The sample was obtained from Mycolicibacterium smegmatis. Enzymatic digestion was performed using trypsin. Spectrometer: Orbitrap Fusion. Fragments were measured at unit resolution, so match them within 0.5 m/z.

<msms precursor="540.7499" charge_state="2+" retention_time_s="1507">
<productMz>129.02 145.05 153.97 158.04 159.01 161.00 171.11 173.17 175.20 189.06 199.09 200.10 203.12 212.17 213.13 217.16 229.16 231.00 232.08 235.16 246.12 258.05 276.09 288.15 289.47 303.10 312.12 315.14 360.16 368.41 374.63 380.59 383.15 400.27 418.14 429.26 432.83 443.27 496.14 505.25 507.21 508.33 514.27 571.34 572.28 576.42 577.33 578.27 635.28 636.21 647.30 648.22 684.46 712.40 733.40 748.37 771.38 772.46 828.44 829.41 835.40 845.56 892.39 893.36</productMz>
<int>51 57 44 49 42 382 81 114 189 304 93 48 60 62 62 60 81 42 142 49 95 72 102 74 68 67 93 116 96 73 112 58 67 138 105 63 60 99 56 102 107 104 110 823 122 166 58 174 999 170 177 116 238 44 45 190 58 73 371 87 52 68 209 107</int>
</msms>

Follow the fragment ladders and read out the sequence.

Precursor record: m/z 540.7499 | charge 2+ | neutral mass 1079.485 Da.

y ladder, starting at 19.018 for water plus a proton, read from the C-terminus:
y1 175.20: +156.18 = R
y2 232.08: +56.88 = G
y3 360.16: +128.08 = K/Q
y4 507.21: +147.05 = maybe F, or M(+15.99)
y5 578.27: +71.06 = A
y6 635.28: +57.01 = G
y7 748.37: +113.09 = L/I
y8 835.40: +87.03 = S
y9 892.39: +56.99 = G
Spacing between the final y ion and MH+: 188.10 = a gap (could be G + M, or S + T, in either order)

Reading the b ions from the N-terminus, with a proton (1.007) as the start:
b2 189.06: +188.05 = a gap (could be G + M, or S + T, in either order)
b3 246.12: +57.06 = G

Partial sequence: <gap 188.05>GSLGA<gap 147.05>(K/Q)GR. I and L are not distinguished.

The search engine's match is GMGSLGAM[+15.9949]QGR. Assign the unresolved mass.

188.05 = GM (calculated 188.062)
147.05 = M[+15.9949] (calculated 147.035)
Total: 1079.485 Da calculated, 1079.485 Da from the precursor.

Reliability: 0.99
Ions assigned: 158.04 = y1-17 | 161.00 = a2 | 171.11 = b2-18 | 175.20 = y1 | 189.06 = b2 | 232.08 = y2 | 246.12 = b3 | 315.14 = b4-18 | 360.16 = y3 | 374.63 = y7^2+ | 418.14 = y8^2+ or a5 | 507.21 = y4 | 578.27 = y5 | 635.28 = y6 | 636.21 = y6 isotope | 748.37 = y7 | 835.40 = y8 | 892.39 = y9 | 893.36 = y9 isotope